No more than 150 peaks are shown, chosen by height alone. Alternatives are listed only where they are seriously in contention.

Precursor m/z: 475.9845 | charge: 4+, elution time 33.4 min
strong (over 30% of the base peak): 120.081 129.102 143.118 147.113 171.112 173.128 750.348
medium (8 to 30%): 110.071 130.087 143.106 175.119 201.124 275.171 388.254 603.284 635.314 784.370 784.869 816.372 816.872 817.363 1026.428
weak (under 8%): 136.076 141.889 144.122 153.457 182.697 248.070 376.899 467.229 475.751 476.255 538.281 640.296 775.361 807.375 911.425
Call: VAVSDM(ox)KKDFESC(cam)LGAK
Estimated confidence: very likely
Modifications: oxidation on M6 and carbamidomethylation on C13
Matched intensity: 66%
Cleavages seen: 7 of 16
Protein match: Cytoplasmic aconitate hydratase (ACO1, P21399)
Position in protein: 380-396
Neutral mass: 1899.909 Da
Order not shown by the fragments: V1-A2, S4-D9, F10-E11, S12-C13, G15-A16
Peak labels:
120.081  immonium F
129.102  y(1)-H2O
130.087  y(1)-NH3
143.118  a(2)
144.122  a(2) isotope
147.113  y(1)
171.112  b(2)
201.124  y(2)-NH3
248.070  internal-SC(cam)
275.171  y(3)
388.254  y(4)
635.314  y(6)
784.370  y(14)-CH4SO 2+
784.869  y(14)-CH4SO 2+ isotope
816.372  y(14) 2+
816.872  y(14) 2+ isotope
911.425  y(8)

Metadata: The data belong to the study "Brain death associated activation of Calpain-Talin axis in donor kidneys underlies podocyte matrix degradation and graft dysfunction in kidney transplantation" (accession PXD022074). The biological source of the sample is Homo sapiens. The sample: run type: fraction series; material: kidney cortex biopsy, pooled; fraction: gel slice 08. Digested with trypsin. Mass spectrometer: Q Exactive HF.